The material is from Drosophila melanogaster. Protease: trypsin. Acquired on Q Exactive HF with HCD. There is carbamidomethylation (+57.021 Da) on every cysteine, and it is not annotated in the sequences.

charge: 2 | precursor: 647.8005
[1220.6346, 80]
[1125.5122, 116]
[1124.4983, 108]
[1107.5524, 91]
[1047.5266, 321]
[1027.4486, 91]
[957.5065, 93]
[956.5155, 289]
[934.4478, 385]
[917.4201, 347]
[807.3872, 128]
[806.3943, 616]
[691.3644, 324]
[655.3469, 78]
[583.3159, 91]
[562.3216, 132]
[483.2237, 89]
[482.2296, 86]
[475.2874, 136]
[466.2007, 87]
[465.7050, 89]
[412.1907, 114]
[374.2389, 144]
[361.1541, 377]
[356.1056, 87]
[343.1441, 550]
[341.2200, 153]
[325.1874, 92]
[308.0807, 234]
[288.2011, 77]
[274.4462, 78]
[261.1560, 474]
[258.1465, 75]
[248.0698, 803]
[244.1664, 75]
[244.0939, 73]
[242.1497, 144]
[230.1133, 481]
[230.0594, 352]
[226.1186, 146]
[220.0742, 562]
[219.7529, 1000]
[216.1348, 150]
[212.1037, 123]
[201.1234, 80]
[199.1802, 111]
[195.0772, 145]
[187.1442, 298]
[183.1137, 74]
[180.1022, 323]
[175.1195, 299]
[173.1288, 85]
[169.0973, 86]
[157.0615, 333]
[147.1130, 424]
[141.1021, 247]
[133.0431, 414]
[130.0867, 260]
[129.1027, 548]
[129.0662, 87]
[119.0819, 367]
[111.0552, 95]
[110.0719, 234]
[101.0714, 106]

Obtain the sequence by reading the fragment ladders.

A neutral mass of 1293.586 Da follows from the precursor at m/z 647.8005 with charge 2+.

y series, C-terminal end first, starting from the mass of water plus a proton (19.018):
y1 147.1130: +128.0952 = K
y2 261.1560: +114.0430 = N
y3 374.2389: +113.0829 = L/I
y4 475.2874: +101.0485 = T
y5 562.3216: +87.0342 = S
y6 691.3644: +129.0428 = E
y7 806.3943: +115.0299 = D
y8 934.4478: +128.0535 = Q
y9 1047.5266: +113.0788 = L/I
Final y -> MH+: 247.07 = perhaps C(+57.02) + S (order unknown)

b series, N-terminal residue first, counted from a proton (1.007):
b2 248.0698: +247.0625 = perhaps C(+57.02) + S (order unknown)
b3 361.1541: +113.0843 = L/I

Combined: [247.0625 Da]LQDESTLNK. These steps give only the mass of each gap. L = Leu or Ile.

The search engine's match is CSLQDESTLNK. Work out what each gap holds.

C(cam)S accounts for the 247.0625 gap (calc. 247.063).
The peptide's calculated mass is 1293.587 Da.

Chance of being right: 0.99
Annotation: 248.0698 = b2, 806.3943 = y7, 220.0742 = a2, 343.1441 = b3-H2O, 129.1027 = y1-H2O, 261.1560 = y2, 147.1130 = y1, 133.0431 = a1, 934.4478 = y8, 361.1541 = b3, 230.0594 = b2-H2O, 917.4201 = y8-NH3, 691.3644 = y6, 1047.5266 = y9, 130.0867 = y1-NH3, 242.1497 = LQ internal, 374.2389 = y3, 475.2874 = y4, 562.3216 = y5, 101.0714 = Imm-Q, 173.1288 = SL-CO internal, 201.1234 = SL internal, 183.1137 = SL-H2O internal, 244.0939 = QD internal